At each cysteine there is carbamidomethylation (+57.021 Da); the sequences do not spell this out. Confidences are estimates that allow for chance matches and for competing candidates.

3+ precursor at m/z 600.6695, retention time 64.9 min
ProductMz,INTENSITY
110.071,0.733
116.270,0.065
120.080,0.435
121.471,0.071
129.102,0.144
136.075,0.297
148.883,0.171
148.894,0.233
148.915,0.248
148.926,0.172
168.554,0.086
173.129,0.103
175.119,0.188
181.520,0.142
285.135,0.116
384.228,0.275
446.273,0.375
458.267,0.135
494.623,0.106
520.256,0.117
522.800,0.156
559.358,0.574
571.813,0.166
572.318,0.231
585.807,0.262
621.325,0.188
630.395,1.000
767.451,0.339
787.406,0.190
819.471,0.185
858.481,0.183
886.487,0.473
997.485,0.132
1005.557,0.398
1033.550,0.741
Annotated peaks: 175.119 y1 | 446.273 y4 | 559.358 y5 | 630.395 y6 | 767.451 y7 | 384.228 y7++ | 520.256 b4 | 787.406 b7 | 886.487 b8 | 1033.550 b9 | 585.807 b10++ | 621.325 b11++ | 858.481 a8 | 1005.557 a9 | 285.135 internal FH | 110.071 Imm-H | 120.080 Imm-F | 136.075 Imm-Y
First choice: YAERPIGVFHALAISR (confidence 0.99)
Formula: C83H130N24O21; Explained intensity: 73%; Cleavages seen: 8 of 15; From protein: Arginine decarboxylase (TGME49_280700, A0A125YK43); Protein's organism: Toxoplasma gondii

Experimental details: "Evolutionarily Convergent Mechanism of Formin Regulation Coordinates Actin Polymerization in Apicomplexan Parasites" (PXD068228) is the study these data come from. The sample originates from Toxoplasma gondii ME49. Sample conditions: strain: ME49; extract: in-gel tryptic digest. Protein digestion was performed with trypsin. MS/MS acquired on Orbitrap Eclipse.